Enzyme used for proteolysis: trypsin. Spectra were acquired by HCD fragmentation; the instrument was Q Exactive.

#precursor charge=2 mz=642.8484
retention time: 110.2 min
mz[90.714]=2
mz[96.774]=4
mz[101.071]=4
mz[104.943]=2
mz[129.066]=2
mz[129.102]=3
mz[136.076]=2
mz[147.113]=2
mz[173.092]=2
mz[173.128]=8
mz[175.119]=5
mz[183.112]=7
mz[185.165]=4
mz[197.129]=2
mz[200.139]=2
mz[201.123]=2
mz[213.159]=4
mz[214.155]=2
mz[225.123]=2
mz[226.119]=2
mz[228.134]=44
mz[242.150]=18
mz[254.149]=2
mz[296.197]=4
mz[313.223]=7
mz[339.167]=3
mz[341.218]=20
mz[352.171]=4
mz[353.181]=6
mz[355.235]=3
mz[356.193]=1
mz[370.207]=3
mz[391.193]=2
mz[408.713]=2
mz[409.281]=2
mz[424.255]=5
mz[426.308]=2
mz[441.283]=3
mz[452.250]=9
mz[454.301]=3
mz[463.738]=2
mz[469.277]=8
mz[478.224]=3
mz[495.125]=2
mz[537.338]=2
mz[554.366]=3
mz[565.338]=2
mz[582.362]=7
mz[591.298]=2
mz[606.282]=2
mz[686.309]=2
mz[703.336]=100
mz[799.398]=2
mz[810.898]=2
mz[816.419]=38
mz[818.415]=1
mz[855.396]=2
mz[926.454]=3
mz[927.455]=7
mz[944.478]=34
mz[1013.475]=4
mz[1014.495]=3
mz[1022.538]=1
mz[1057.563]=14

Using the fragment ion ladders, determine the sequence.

Precursor m/z 642.8484 at 2+ works out to 1283.682 Da neutral mass.

In the y series, reading runs from the C-terminus and begins at water plus a proton (19.018):
y1 175.119: +156.101 = R
y3 391.193: +216.074 = a gap that could be D + T, or E + S
y4 478.224: +87.031 = S
y5 606.282: +128.058 = Q
y6 703.336: +97.054 = P
y7 816.419: +113.083 = L/I
y8 944.478: +128.059 = Q
y9 1057.563: +113.085 = L/I
Subtracting the last y ion from MH+: 227.13 = a gap that could be A + R, or L/I + N, or Q + V

b fragments, read from the N-terminus, starting with one proton (1.007):
b? 129.066: +128.059 = a gap that could be Q, or A + G
b? 228.134: +99.068 = V
b? 341.218: +113.084 = L/I
b? 469.277: +128.059 = Q
b? 582.362: +113.085 = L/I

Putting the steps together: {128.059}VLQLPQS{216.074}R. This is not a full sequence. I and L are not distinguished.

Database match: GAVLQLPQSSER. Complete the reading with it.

The gap of 128.059 is GA, calculated 128.059.
The gap of 216.074 is SE, calculated 216.075.
Calculated mass 1283.683 Da; observed 1283.682 Da.

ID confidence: 99%
Fragment ions: 175.119: y1, 391.193: y3, 478.224: y4, 606.282: y5, 703.336: y6, 352.171: y6^2, 816.419: y7, 408.713: y7^2, 944.478: y8, 1057.563: y9, 129.066: b2, 228.134: b3, 341.218: b4, 469.277: b5, 582.362: b6, 686.309: y6-NH3, 799.398: y7-NH3, 927.455: y8-NH3, 463.738: y8-H2O^2, 452.250: b5-NH3, 565.338: b6-NH3, 101.071: a2, 200.139: a3, 313.223: a4, 441.283: a5, 554.366: a6, 185.165: int. VL-CO, 213.159: int. VL, 214.155: int. LQ-CO, 226.119: int. PQ, 242.150: int. LQ, 355.235: int. LQL, 454.301: int. VLQL